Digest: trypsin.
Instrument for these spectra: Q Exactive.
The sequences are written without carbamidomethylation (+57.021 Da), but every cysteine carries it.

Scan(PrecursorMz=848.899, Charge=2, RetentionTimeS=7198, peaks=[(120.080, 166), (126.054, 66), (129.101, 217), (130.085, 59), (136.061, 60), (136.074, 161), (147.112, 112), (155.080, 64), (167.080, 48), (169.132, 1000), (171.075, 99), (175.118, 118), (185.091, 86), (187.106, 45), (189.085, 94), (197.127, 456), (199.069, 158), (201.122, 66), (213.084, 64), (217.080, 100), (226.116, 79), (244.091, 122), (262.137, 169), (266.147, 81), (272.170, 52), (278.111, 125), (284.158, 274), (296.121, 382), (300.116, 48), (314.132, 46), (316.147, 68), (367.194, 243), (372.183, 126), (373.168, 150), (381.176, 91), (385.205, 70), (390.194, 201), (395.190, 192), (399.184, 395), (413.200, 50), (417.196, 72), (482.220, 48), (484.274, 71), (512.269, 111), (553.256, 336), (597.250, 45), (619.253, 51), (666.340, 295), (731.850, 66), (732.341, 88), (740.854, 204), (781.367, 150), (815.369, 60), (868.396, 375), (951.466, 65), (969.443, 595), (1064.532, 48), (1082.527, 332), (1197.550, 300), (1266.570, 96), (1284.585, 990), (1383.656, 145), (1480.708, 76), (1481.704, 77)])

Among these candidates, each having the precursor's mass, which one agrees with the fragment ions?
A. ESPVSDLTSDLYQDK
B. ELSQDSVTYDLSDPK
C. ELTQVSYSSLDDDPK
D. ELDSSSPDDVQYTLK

Selected: A, ESPVSDLTSDLYQDK. Matched fragment ions of the b and y series: 17 for A, 1 for B, 2 for C and 2 for D.

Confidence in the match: 0.99
Annotated peaks:
mz,ion
129.101,y(1)-H2O
130.085,y(1)-NH3
136.074,imm Y
147.112,y(1)
167.080,int(SP-H2O)
169.132,int(PV-CO)
185.091,int(SP)
187.106,int(VS)
189.085,a(2)
197.127,int(PV)
199.069,b(2)-H2O
217.080,b(2)
244.091,int(QD)
262.137,y(2)
266.147,int(SPV-H2O)
284.158,int(SPV)
296.121,b(3)-H2O
314.132,b(3)
316.147,int(SDL)
372.183,y(3)-H2O
373.168,y(3)-NH3
385.205,a(4)
390.194,y(3)
395.190,b(4)-H2O
399.184,int(PVSD)
413.200,b(4)
417.196,int(SDLT)
482.220,b(5)-H2O
512.269,int(PVSDL)
553.256,y(4)
597.250,b(6)-H2O
666.340,y(5)
731.850,y(13)-H2O++
732.341,y(13)-NH3++
740.854,y(13)++
781.367,y(6)
868.396,y(7)
969.443,y(8)
1082.527,y(9)
1197.550,y(10)
1266.570,y(11)-H2O
1284.585,y(11)
1383.656,y(12)
1480.708,y(13)
1481.704,y(13) isotope